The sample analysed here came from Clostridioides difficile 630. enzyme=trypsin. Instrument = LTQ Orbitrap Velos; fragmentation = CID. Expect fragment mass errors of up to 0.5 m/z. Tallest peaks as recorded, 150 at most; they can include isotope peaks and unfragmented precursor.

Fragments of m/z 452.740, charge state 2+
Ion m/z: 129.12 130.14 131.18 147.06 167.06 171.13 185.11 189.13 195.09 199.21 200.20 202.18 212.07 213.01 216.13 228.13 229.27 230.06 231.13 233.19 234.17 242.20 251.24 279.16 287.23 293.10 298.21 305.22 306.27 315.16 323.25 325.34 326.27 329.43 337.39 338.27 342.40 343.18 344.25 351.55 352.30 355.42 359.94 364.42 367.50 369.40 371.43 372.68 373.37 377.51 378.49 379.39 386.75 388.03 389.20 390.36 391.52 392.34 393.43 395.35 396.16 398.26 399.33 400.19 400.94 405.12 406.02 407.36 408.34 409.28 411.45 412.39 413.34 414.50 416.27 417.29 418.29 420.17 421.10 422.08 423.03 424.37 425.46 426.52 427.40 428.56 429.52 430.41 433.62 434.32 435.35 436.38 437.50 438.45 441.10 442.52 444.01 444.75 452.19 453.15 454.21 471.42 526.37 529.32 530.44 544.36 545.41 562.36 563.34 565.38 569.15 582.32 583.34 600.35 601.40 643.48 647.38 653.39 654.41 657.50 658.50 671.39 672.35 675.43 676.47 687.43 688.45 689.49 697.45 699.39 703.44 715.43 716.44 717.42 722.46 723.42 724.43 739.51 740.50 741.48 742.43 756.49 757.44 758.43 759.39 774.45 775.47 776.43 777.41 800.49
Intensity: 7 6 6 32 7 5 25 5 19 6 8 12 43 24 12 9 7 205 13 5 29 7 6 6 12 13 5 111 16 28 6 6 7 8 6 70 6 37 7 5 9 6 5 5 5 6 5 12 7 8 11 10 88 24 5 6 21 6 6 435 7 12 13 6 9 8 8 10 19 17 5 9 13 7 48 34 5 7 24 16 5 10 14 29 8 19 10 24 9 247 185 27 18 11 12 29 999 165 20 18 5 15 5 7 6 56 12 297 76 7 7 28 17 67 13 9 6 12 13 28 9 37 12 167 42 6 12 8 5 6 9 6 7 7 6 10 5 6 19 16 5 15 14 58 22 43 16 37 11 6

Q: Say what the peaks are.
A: [(147.06, "y1 +K"), (234.17, "y2 +S"), (305.22, "y3 +A"), (434.32, "y4 +E"), (562.36, "y5 +K"), (675.43, "y6 +I"), (338.27, "y6²⁺"), (395.35, "y7²⁺ +N"), (230.06, "b2 +DN"), (343.18, "b3 +I"), (600.35, "b5 +KE"), (671.39, "b6 +A"), (758.43, "b7 +S"), (416.27, "y4-H2O"), (544.36, "y5-H2O"), (657.50, "y6-H2O"), (212.07, "b2-H2O"), (582.32, "b5-H2O"), (315.16, "a3"), (444.01, "precursor-H2O²⁺"), (545.41, "y5-H2O isotope"), (563.34, "y5 isotope"), (601.40, "b5 isotope"), (658.50, "y6-H2O isotope"), (672.35, "b6 isotope"), (676.47, "y6 isotope"), (759.39, "b7 isotope")]

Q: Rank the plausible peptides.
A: DNIKEASK [very strong, 99%]